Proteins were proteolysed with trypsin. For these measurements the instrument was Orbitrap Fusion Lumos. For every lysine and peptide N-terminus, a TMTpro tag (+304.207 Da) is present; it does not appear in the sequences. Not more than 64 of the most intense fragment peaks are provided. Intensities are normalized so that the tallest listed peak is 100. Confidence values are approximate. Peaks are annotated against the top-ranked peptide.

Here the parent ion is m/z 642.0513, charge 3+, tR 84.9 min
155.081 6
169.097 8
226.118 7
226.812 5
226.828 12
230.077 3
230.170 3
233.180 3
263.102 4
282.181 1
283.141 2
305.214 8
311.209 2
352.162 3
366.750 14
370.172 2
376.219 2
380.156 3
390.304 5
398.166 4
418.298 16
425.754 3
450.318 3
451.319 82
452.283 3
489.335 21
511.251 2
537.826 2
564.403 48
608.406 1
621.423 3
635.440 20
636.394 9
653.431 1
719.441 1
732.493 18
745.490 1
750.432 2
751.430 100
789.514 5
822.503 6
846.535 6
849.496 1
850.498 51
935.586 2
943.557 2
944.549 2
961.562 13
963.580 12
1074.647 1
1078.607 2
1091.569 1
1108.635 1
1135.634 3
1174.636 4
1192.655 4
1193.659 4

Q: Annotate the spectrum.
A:
* 155.081 = internal GP
* 169.097 = internal PA
* 226.118 = internal GPA
* 230.077 = internal N(+0.98)GG
* 263.102 = internal FD
* 282.181 = internal PAL
* 283.141 = internal GGPA
* 305.214 = whole tag
* 366.750 = y4²⁺
* 390.304 = a1
* 418.298 = b1
* 451.319 = y1
* 489.335 = b2
* 537.826 = y8²⁺
* 564.403 = y2
* 608.406 = a3
* 635.440 = y3
* 732.493 = y4
* 751.430 = b4
* 789.514 = y5
* 822.503 = a5
* 846.535 = y6
* 850.498 = b5
* 935.586 = a6
* 961.562 = y7
* 963.580 = b6
* 1074.647 = y8
* 1078.607 = b7
* 1135.634 = b8
* 1174.636 = b9-H2O
* 1192.655 = b9
* 1193.659 = b9+i

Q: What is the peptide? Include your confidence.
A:
1. LAFDVIN(+0.98)GGPALK - 99%

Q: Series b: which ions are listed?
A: b1, b2, b4, b5, b6, b7, b8 and b9.

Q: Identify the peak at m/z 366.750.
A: mz=366.750; ion=y4²⁺; description=the last 4 residues (PALK), charge 2+

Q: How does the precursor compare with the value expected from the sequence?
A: The deviation from the calculated m/z of 642.0515 is -0.3 ppm.